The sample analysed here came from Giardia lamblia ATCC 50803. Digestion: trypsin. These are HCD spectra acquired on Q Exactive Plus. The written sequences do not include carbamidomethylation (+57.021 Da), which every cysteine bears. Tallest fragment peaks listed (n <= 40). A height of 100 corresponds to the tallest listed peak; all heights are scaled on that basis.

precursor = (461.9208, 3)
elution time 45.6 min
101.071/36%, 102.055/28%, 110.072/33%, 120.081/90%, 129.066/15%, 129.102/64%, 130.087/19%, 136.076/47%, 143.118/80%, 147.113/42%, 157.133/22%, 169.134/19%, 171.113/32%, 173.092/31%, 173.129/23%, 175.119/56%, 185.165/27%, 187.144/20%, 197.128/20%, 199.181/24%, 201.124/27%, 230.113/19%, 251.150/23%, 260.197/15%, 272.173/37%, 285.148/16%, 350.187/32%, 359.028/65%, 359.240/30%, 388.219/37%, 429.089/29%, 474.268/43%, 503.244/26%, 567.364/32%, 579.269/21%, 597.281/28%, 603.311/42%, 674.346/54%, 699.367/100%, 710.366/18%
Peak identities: 101.071 -> imm(Q); 129.102 -> y1-H2O; 130.087 -> y1-NH3; 143.118 -> a2; 147.113 -> y1; 171.113 -> b2; 350.187 -> y7++; 388.219 -> y4; 503.244 -> y5; 699.367 -> y7
Potential peptides: {"AVTATQLPVDGPSK": "90%"}
Monoisotopic mass: 1382.7405 Da; Mass error: +0.0 ppm; Explained intensity: 33%; Bonds covered: 5 of 13; Measured neutral mass: 1382.741 Da; Specificity: one end was not made by the enzyme